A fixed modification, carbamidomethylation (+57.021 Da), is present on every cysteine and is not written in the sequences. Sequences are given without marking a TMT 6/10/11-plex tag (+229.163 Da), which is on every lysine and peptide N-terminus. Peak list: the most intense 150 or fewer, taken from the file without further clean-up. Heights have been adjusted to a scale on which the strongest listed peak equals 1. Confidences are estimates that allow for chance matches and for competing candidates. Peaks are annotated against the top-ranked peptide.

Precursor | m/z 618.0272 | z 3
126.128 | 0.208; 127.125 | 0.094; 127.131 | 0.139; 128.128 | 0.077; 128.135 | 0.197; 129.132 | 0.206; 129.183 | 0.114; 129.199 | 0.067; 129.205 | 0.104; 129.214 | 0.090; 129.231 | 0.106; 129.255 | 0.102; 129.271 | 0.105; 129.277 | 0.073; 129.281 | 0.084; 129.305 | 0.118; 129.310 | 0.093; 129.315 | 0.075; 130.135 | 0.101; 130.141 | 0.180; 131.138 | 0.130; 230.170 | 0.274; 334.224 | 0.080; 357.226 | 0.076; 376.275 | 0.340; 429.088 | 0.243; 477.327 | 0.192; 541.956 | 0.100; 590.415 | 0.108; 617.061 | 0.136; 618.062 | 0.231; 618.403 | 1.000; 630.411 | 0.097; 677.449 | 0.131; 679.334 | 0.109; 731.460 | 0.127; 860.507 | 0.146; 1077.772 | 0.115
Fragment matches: 477.33 y(2) +TK, 590.42 y(3) +L, 677.45 y(4) +S, 630.41 b(4), 731.46 b(5) +T, 860.51 b(6) +E, 126.13 tag reporter, 127.13 tag reporter, 127.13 tag reporter, 128.13 tag reporter, 128.14 tag reporter, 129.13 tag reporter, 130.14 tag reporter, 130.14 tag reporter, 131.14 tag reporter
Candidates:
1. SSLLTELSDSLTK | 99%
Formula: C75[13C]8H144N16[15N]2O28
Monoisotopic mass: 1851.0607 Da
Share of listed intensity explained: 36%
Bonds covered: 6 of 12
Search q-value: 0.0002
From protein: Protein UXT (Uxt, Q63ZY7)
Residues whose order the peaks leave open: S1-L4, L7-D9, T12-K13

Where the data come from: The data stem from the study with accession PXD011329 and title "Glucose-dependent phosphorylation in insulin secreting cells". Derived from Rattus norvegicus. Peptides were produced with trypsin as the protease. Analysis was carried out on LTQ Orbitrap Elite.